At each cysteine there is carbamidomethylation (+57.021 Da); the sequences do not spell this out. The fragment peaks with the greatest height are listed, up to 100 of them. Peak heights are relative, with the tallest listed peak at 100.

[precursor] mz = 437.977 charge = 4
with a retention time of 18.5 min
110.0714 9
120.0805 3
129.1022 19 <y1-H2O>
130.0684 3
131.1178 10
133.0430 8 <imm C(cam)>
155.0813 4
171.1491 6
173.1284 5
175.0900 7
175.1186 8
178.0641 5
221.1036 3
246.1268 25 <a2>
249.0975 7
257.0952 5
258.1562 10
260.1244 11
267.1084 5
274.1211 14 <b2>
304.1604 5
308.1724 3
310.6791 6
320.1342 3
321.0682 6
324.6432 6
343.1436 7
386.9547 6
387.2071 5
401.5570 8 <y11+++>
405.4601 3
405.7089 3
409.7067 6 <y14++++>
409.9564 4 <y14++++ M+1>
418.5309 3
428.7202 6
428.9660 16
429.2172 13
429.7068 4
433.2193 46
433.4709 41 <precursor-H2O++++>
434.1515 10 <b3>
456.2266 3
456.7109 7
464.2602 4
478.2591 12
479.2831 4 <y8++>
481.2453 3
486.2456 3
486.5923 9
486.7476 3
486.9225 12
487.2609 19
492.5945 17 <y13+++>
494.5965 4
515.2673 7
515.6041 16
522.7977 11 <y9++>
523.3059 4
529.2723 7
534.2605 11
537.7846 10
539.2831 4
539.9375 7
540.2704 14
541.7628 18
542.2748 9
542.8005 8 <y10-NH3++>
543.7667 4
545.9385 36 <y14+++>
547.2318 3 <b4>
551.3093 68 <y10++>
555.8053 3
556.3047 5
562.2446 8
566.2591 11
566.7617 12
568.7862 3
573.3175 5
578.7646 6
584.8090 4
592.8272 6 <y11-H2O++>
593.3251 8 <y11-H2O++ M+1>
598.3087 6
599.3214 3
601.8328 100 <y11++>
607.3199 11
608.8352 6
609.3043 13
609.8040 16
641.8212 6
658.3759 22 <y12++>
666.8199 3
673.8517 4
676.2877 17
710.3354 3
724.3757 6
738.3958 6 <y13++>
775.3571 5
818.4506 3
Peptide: LCCITGSVSRPRSQK
Conf.: 0.99
Modified residues: only the fixed ones
Formula: C70H125N25O23S2
Monoisotopic mass: 1747.8822 Da
Matched intensity: 42%
Measured neutral mass: 1747.879 Da

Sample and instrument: Sample conditions: run type: standard. Ions fragmented via HCD. These are synthetic peptides, not a digest.